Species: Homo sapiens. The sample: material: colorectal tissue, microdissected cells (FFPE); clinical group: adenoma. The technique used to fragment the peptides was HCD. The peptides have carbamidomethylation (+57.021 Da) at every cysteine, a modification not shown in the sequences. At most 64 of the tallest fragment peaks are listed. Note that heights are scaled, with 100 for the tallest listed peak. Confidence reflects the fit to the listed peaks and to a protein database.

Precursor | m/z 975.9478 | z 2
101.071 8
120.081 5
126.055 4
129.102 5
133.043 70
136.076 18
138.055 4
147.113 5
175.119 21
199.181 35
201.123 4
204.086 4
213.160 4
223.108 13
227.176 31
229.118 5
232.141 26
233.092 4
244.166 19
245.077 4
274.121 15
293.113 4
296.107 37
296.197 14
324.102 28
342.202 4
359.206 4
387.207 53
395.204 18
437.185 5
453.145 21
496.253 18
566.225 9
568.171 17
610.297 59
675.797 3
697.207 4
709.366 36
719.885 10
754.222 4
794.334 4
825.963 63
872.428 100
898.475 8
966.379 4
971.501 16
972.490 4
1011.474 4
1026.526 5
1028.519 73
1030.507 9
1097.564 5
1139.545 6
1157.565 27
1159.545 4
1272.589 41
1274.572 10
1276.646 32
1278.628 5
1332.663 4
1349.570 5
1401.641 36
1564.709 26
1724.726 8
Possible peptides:
#1 LLCYEDEGVYVNTYGR: almost certain, 99%
Precursor error: -1.0 ppm
Bonds covered: 14 of 15
Precursor neutral mass: 1949.881 Da
Residues whose order the peaks leave open: none
Labelled peaks: 133.043 = C(cam) immonium | 136.076 = Y immonium | 175.119 = y1 | 199.181 = a2 | 227.176 = b2 | 232.141 = y2 | 245.077 = internal-ED | 274.121 = internal-LC | 293.113 = internal-YE | 296.107 = internal-CY-CO | 324.102 = internal-CY | 387.207 = b3 | 395.204 = y3 | 437.185 = internal-LCY | 453.145 = internal-CYE | 496.253 = y4 | 568.171 = internal-CYED | 610.297 = y5 | 709.366 = y6 | 794.334 = b6 | 872.428 = y7 | 971.501 = y8 | 1028.519 = y9 | 1139.545 = y10-H2O | 1157.565 = y10 | 1272.589 = y11 | 1401.641 = y12 | 1564.709 = y13 | 1724.726 = y14